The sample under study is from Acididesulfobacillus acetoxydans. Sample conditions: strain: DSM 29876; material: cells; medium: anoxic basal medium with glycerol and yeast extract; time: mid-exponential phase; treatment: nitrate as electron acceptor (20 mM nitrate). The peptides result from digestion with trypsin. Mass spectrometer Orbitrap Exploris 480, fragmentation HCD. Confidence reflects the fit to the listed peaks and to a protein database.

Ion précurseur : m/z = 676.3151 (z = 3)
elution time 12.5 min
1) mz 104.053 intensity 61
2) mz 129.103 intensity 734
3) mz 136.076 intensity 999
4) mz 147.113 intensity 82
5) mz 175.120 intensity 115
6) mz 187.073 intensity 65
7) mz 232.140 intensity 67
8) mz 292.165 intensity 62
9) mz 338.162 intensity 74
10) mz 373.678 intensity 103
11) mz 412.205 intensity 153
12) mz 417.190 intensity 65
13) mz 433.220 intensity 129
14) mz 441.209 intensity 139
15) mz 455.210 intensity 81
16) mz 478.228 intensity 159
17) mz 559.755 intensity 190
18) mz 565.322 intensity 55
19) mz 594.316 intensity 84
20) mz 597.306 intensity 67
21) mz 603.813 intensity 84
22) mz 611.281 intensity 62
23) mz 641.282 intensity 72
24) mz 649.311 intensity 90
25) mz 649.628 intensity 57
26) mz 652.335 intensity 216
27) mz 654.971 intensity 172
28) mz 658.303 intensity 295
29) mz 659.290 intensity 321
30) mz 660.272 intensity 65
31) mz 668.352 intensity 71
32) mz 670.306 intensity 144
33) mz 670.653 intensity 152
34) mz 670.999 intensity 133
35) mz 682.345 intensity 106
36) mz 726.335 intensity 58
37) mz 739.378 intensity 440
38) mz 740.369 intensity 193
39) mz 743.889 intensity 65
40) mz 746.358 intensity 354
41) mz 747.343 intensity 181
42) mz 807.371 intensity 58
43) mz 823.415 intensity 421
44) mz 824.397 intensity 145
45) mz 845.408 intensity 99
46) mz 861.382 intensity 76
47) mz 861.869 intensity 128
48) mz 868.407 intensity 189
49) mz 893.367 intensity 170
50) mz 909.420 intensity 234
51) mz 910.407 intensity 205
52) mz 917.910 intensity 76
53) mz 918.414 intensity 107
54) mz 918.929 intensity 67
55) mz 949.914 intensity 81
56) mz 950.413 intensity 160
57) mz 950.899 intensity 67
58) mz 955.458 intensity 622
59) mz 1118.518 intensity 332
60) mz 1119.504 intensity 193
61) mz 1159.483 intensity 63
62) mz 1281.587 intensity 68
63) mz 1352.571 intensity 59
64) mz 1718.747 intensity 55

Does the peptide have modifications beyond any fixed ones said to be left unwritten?
Yes. Modification list: oxidation on M7.

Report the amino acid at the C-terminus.
Lysine, K.

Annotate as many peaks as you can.
147.113 y_1 +K, 652.335 y_5, 739.378 y_6 +S, 868.407 y_7 +E, 955.458 y_8 +S, 478.228 y_8^2, 1118.518 y_9 +Y, 559.755 y_9^2, 1281.587 y_10 +Y, 641.282 y_10^2, 893.367 y_16^2, 949.914 y_17^2 +L, 338.162 b_7^2, 746.358 b_8 +A, 373.678 b_8^2, 909.420 b_9 +Y, 455.210 b_9^2, 129.103 y_1-18, 670.306 precursor-18^3, 104.053 imm. M, 136.076 imm. Y, 950.413 y_17^2 iso1

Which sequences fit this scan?
KLGDGGM(+15.99)AYYSESGYREK
Posterior probability: 99%
Next best: none close

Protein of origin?
3-hydroxyacyl-CoA dehydrogenase, NAD binding domain protein (DEACI_1576, A0A8S0WYR0), residues 441 to 458.